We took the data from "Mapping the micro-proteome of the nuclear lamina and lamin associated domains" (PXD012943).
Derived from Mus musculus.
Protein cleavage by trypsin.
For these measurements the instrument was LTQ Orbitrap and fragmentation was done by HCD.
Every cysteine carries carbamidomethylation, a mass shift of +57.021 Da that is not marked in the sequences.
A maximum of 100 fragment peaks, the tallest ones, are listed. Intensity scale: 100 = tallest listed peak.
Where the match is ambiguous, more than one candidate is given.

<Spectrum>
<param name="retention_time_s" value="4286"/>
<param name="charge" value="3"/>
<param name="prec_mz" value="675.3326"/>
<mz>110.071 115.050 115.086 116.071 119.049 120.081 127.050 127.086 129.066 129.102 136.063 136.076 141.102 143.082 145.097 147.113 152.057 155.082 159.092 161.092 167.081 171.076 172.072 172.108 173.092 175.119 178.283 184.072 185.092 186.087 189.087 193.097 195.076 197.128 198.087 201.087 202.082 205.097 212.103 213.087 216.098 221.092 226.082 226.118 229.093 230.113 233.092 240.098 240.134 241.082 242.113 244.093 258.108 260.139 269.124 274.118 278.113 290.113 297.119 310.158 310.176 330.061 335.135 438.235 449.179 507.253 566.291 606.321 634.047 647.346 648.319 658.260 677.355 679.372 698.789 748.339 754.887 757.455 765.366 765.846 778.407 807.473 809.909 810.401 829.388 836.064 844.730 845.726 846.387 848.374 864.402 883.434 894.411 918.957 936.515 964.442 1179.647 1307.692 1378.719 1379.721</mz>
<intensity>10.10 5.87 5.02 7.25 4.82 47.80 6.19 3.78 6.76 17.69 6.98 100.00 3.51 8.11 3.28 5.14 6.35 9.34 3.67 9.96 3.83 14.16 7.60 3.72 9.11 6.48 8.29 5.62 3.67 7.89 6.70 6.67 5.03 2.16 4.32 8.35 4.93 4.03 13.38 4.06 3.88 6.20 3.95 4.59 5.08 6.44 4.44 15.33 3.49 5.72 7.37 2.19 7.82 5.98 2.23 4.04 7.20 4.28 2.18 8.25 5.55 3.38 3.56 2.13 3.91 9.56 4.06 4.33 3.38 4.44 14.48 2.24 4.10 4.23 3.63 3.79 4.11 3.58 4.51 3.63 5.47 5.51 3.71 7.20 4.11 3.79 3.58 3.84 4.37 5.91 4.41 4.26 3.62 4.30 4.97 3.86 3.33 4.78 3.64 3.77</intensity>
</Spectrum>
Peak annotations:
| m/z | ion |
|---|---|
| 147.113 | y1 |
| 310.176 | y2 |
| 438.235 | y3 |
| 566.291 | y4 |
| 679.372 | y5 |
| 807.473 | y6 |
| 936.515 | y7 |
| 1307.692 | y10 |
| 1378.719 | y11 |
| 189.087 | b2 |
| 129.102 | y1-H2O |
| 809.909 | y13-NH3²⁺ |
| 171.076 | b2-H2O |
| 242.113 | b3-H2O |
| 161.092 | a2 |
| 136.076 | Imm-Y |
| 1379.721 | y11 M+1 |
Suggested sequence: STAEQEAEELEKLQQYK (almost certain)
PTMs: none | Molecular formula: C86H138N22O34 | Calculated mass: 2022.9746 Da | Mass error: +0.7 ppm | Intensity explained: 29% | Backbone bonds with an ion: 10 of 16 | From protein: Targeting protein for Xklp2 (Tpx2, A2APB8) | Location: 385-401 | Organism: Mus musculus | Measured neutral mass: 2022.976 Da